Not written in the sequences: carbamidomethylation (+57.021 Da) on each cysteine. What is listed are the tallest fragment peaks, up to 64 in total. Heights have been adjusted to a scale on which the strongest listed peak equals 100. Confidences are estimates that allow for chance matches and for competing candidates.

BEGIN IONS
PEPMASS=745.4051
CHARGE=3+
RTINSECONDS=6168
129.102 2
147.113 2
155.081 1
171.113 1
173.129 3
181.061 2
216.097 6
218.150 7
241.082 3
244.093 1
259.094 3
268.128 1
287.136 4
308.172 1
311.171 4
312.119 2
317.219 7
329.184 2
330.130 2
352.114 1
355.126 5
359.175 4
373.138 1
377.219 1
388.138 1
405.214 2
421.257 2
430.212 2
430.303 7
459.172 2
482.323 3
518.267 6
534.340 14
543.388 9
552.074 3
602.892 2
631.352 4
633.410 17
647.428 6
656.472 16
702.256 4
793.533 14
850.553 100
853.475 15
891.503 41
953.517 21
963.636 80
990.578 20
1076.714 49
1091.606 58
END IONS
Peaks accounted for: [(129.10, "y1-H2O+"), (147.11, "y1+"), (171.11, "int LG"), (173.13, "a2+"), (216.10, "int SQ"), (218.15, "y2+"), (241.08, "int EE-H2O"), (244.09, "int DQ"), (259.09, "int EE"), (287.14, "int SQA"), (308.17, "int LGH"), (311.17, "b3-H2O+"), (312.12, "int AEE-H2O"), (317.22, "y3+"), (329.18, "b3+"), (330.13, "int AEE"), (355.13, "int EDQ-H2O"), (373.14, "int EDQ"), (388.14, "int EEE"), (421.26, "int LLGH"), (430.30, "y4+"), (459.17, "int AEEE"), (482.32, "y9++"), (543.39, "y5+"), (602.89, "y11++"), (656.47, "y6+"), (793.53, "y7+"), (850.55, "y8+"), (853.48, "y15++"), (953.52, "y17++"), (963.64, "y9+"), (1076.71, "y10+")]
Peptide matches:
1. ISQAEEEDQQLLGHLLLVAK, 0.99
Mass error: -0.9 ppm | From protein: Adenosine 5'-monophosphoramidase HINT2 (HINT2, Q9BX68) | Position in protein: 100-119 | Neutral mass: 2233.193 Da | Order not fixed by the main ion series: I1-Q3, A4-E5, E6-Q9

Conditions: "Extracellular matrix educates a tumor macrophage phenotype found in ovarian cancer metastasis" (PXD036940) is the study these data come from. The sample is from Homo sapiens. Sample conditions: clinical group: ovarian cancer metastasis; extract: ECM enrichment, urea solubilization, trypsin digest. Protein digestion was performed with trypsin. For these measurements the instrument was Q Exactive.